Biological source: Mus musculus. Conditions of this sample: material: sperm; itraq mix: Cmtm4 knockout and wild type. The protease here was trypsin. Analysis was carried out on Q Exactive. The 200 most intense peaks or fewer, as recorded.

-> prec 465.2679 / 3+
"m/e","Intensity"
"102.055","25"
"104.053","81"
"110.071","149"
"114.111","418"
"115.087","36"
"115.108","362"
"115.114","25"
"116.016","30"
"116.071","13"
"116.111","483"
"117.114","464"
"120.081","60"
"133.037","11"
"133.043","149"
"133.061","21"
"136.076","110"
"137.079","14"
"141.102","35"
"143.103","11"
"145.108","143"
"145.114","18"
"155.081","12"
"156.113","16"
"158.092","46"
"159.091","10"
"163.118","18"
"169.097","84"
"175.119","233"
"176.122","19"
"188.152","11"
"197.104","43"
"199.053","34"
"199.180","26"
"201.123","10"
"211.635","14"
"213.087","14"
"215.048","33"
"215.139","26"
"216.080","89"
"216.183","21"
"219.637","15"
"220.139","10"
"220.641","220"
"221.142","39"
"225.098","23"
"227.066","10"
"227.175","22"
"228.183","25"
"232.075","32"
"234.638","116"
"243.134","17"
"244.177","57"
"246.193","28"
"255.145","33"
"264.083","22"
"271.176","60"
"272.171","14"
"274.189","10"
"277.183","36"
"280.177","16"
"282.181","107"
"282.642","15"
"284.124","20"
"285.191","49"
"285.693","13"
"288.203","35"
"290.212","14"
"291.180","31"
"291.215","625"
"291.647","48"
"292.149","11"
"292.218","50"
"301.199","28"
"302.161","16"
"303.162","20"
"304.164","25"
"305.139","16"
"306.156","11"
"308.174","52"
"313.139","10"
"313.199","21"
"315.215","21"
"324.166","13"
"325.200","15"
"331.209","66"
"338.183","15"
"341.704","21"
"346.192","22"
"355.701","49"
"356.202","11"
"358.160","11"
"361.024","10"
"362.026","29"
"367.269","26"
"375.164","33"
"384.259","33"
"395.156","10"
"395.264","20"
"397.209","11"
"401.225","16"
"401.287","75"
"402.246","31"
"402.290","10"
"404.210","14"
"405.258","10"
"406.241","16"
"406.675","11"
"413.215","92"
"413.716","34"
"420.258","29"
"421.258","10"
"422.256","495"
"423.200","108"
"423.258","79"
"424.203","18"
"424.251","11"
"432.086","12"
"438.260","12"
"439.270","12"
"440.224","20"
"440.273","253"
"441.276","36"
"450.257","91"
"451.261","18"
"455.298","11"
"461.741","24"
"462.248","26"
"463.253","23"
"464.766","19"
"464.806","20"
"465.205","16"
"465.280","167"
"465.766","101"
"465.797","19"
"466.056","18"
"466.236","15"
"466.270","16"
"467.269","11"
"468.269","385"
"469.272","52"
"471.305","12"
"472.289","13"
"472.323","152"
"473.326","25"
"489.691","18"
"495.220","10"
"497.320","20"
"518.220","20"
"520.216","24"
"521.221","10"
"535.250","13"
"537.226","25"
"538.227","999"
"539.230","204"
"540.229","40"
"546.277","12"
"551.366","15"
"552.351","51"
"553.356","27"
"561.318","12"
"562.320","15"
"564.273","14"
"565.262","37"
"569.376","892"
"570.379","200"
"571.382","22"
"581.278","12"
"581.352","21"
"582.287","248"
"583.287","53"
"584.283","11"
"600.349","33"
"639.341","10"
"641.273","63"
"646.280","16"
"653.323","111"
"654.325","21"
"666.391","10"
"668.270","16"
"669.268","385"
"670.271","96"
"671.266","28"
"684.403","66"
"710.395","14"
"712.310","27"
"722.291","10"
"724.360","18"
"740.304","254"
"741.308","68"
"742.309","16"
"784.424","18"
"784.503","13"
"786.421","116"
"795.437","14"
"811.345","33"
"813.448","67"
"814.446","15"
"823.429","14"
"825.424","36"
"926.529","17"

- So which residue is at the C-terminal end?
  R, arginine.

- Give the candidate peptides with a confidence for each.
  [iTRAQ4plex]-VSHIEDPALIR
Confidence in the match: confident, 99%

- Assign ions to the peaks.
  569.376 -> y5, 116.111 -> reporter ion, 117.114 -> reporter ion, 114.111 -> reporter ion, 468.269 -> b3, 115.108 -> reporter ion, 440.273 -> a3, 175.119 -> y1, 570.379 -> y5 iso1, 472.323 -> y4, 110.071 -> H immonium, 145.108 -> tag ion, 234.638 -> b3²⁺, 282.181 -> int. PAL, 413.215 -> b6²⁺, 450.257 -> b3-H2O, 401.287 -> y3, 813.448 -> y7, 331.209 -> b2, 684.403 -> y6, 271.176 -> y2-NH3, 244.177 -> b1, 469.272 -> b3 iso1, 552.351 -> y5-NH3, 285.191 -> y5²⁺, 355.701 -> b5²⁺, 158.092 -> y1-NH3, 825.424 -> b6, 441.276 -> a3 iso1, 288.203 -> y2, 413.716 -> b6²⁺ iso1, 384.259 -> y3-NH3, 291.180 -> b4²⁺, 553.356 -> a4, 473.326 -> y4 iso1, 115.114 -> reporter ion, 102.055 -> E immonium, 461.741 -> b7²⁺, 571.382 -> y5 iso2, 216.183 -> a1, 313.199 -> b2-H2O, 581.352 -> b4, 284.124 -> int. DPA, 395.264 -> int. PALI, 176.122 -> y1 iso1, 451.261 -> b3-H2O iso1, 926.529 -> y8, 338.183 -> int. SHI, 814.446 -> y7 iso1, 795.437 -> y7-H2O, 710.395 -> b5, 404.210 -> b6-H2O²⁺, 285.693 -> y5²⁺ iso1, 358.160 -> int. IED, 397.209 -> int. DPAL, 455.298 -> y4-NH3, 356.202 -> b5²⁺ iso1, 666.391 -> y6-H2O, 402.290 -> y3 iso1, 495.220 -> int. HIED

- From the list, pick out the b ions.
  b1, b2, b3, b4, b5, b6 and b7.